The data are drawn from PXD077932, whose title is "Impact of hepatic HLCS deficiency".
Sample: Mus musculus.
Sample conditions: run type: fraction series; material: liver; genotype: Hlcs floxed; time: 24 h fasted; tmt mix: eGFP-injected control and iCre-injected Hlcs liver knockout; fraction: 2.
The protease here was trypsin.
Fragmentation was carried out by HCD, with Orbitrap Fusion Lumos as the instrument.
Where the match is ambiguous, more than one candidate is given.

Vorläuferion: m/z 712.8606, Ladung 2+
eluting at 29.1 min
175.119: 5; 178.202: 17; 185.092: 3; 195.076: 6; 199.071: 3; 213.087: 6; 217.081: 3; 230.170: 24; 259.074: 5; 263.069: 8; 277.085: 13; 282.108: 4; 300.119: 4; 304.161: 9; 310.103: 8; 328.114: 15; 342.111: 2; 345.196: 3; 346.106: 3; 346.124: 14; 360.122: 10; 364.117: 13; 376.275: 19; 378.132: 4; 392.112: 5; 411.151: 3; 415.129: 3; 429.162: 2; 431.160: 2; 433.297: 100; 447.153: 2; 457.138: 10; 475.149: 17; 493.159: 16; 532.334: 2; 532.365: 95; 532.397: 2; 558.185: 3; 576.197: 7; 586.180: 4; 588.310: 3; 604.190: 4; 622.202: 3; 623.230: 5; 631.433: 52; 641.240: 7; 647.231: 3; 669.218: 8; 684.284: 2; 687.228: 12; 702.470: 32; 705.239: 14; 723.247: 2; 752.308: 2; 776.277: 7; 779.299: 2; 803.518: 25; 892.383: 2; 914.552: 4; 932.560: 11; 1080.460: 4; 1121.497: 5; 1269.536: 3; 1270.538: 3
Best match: (+42.01)-STDM(+15.99)ETAVVGK(+229.16) (prob. 0.99)
Mods: acetylation on the N-terminus, oxidation on M4 and a TMT 6/10/11-plex tag on K11; Monoisotopic mass: 1423.7068 Da; Backbone bonds with an ion: 8 of 10; Organism: Mus musculus; Measured neutral mass: 1423.707 Da
Peak identities:
- y2, 433.297
- y3, 532.365
- y4, 631.433
- y5, 702.470
- y6, 803.518
- whole tag, 230.170
- y1, 376.275
- b4-H2O, 475.149
- b4, 493.159
- b3-H2O, 328.114
- b6-H2O, 705.239
- b3, 346.124
- M(+15.99)E internal, 277.085
- TDM(+15.99) internal, 364.117
- y7, 932.560
- M(+15.99)ET-H2O internal, 360.122
- DM(+15.99) internal, 263.069
- b7-H2O, 776.277
- b2-H2O, 213.087
- DM(+15.99)E internal, 392.112
- M(+15.99)E-H2O internal, 259.074
- b5-H2O, 604.190
- M(+15.99)ET internal, 378.132
- y7-H2O, 914.552
- TD internal, 217.081
- b5, 622.202
- TDM(+15.99)-H2O internal, 346.106
- TD-H2O internal, 199.071
- b4-CH4SO, 429.162
- b6, 723.247